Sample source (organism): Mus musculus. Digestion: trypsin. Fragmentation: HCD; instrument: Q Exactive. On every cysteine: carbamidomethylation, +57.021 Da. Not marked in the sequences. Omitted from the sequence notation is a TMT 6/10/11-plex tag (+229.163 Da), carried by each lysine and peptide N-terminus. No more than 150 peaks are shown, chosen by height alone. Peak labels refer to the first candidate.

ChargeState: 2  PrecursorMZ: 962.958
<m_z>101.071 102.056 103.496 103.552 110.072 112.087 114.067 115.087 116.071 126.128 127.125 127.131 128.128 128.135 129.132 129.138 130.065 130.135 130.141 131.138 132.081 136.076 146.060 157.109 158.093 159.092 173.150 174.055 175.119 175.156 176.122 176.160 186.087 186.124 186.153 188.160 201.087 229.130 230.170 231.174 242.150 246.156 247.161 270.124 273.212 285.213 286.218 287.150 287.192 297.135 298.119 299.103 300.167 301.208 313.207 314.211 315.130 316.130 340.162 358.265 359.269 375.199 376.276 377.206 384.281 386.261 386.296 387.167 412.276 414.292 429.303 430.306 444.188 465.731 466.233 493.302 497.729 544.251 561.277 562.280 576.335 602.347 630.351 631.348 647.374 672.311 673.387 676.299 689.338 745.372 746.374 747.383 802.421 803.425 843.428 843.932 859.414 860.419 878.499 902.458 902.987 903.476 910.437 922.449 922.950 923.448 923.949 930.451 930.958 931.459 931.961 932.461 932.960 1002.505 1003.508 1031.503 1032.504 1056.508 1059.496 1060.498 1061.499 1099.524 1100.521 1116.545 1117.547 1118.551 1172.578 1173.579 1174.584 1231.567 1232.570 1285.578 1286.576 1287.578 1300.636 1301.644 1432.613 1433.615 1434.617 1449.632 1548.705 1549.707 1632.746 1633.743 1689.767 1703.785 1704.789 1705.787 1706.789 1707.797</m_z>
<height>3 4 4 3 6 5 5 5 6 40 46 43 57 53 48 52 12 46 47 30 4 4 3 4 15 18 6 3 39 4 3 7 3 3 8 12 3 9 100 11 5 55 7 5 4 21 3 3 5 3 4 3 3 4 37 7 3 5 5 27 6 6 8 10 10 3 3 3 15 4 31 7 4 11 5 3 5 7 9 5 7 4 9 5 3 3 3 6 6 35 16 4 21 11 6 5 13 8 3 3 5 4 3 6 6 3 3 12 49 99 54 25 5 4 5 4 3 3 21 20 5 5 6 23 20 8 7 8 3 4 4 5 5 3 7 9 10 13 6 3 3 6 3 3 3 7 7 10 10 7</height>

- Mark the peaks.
  230.170 -> cleaved tag; 931.459 -> y7; 128.128 -> reporter ion; 246.156 -> y2; 128.135 -> reporter ion; 129.138 -> reporter ion; 930.958 -> p-CH4SO 2+; 129.132 -> reporter ion; 130.141 -> reporter ion; 130.135 -> reporter ion; 127.125 -> reporter ion; 127.131 -> reporter ion; 126.128 -> reporter ion; 175.119 -> y1; 745.372 -> b4-CH4SO; 131.138 -> reporter ion; 932.461 -> y7 isotope; 1116.545 -> y9; 1059.496 -> b7-CH4SO; 802.421 -> y6; 1060.498 -> b7-CH4SO isotope; 1117.547 -> y9 isotope; 159.092 -> W immonium; 746.374 -> b4-CH4SO isotope; 412.276 -> b2-CH4SO; 158.093 -> y1-NH3; 859.414 -> b5-CH4SO; 1433.615 -> y11-NH3 isotope; 930.451 -> b6-CH4SO; 803.425 -> y6 isotope; 231.174 -> cleaved tag isotope; 1432.613 -> y11-NH3; 377.206 -> b1; 561.277 -> y4; 229.130 -> y2-NH3; 1301.644 -> b9-CH4SO isotope; 1118.551 -> y9 2nd isotope; 860.419 -> b5-CH4SO isotope; 1173.579 -> b8-CH4SO isotope; 544.251 -> y4-NH3; 247.161 -> y2 isotope; 1300.636 -> b9-CH4SO; 1172.578 -> b8-CH4SO; 689.338 -> y5; 375.199 -> y3; 1434.617 -> y11-NH3 2nd isotope; 1100.521 -> y9-NH3 isotope; 1549.707 -> y12 isotope; 112.087 -> R-NH3 immonium; 1061.499 -> b7-CH4SO 2nd isotope; 562.280 -> y4 isotope; 1003.508 -> y8 isotope; 1099.524 -> y9-NH3; 157.109 -> y1-H2O; 747.383 -> b4-CH4SO 2nd isotope; 1002.505 -> y8; 1232.570 -> y10 isotope; 102.056 -> E immonium; 444.188 -> internal QWE; 1231.567 -> y10; 176.122 -> y1 isotope; 672.311 -> y5-NH3; 1548.705 -> y12; 101.071 -> Q immonium; 1449.632 -> y11; 1174.584 -> b8-CH4SO 2nd isotope; 387.167 -> internal WEA; 315.130 -> internal NAE

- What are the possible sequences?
  1. M(+15.99)VW(+31.99)DNAEIQWEAR (90%)